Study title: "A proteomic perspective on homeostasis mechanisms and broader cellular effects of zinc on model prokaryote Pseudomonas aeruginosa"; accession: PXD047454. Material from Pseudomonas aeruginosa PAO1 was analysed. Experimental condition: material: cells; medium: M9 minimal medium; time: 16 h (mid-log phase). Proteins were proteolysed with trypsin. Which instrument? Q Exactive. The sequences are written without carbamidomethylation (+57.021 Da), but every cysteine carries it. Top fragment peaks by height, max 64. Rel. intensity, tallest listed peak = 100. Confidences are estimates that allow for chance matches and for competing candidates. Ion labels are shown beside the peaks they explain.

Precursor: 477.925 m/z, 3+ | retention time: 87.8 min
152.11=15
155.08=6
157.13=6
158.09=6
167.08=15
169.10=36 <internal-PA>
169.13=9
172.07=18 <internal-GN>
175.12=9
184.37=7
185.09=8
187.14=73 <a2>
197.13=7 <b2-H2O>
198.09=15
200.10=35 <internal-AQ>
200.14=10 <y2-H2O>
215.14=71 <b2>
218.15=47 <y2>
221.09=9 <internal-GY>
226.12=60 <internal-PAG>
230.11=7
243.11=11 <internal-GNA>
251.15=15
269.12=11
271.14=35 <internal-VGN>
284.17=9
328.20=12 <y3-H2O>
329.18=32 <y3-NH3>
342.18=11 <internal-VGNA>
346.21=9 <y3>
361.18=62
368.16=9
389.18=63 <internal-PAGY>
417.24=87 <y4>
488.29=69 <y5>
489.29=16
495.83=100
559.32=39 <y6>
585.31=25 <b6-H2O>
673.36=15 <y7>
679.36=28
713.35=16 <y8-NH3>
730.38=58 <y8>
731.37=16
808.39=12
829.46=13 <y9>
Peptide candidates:
1) LTPAGYVGNAAAQAK	high, 99%
Modifications: none
Theoretical neutral mass: 1430.7518 Da
Share of listed intensity explained: 69%
Bonds covered: 9 of 14